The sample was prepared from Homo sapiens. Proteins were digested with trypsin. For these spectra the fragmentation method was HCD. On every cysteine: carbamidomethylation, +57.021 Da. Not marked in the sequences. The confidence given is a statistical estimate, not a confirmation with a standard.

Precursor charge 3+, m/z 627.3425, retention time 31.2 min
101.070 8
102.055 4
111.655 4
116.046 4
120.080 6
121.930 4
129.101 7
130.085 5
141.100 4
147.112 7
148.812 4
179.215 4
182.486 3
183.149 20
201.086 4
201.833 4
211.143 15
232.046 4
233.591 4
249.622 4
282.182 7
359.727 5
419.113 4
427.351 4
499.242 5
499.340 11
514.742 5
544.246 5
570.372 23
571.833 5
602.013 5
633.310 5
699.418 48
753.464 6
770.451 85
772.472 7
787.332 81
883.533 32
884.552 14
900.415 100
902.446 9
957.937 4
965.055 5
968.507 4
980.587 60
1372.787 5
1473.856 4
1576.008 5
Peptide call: SNGREQDLPLAEAVRPK
Estimated confidence: probable
Elemental formula: C79H134N26O27
Precursor mass error: +7.7 ppm
Intensity explained: 79%
Bonds covered: 9 of 16
Species: Homo sapiens
Precursor neutral mass: 1879.006 Da
Peaks accounted for: 101.070 is immonium Q, 102.055 is immonium E, 129.101 is y1-H2O, 130.085 is y1-NH3, 147.112 is y1, 183.149 is int(LP-CO), 201.086 is int(AE), 211.143 is int(LP), 282.182 is int(PLA), 499.242 is b9++, 499.340 is y4, 544.246 is b5, 570.372 is y5, 699.418 is y6, 770.451 is y7, 787.332 is b7, 883.533 is y8, 900.415 is b8, 980.587 is y9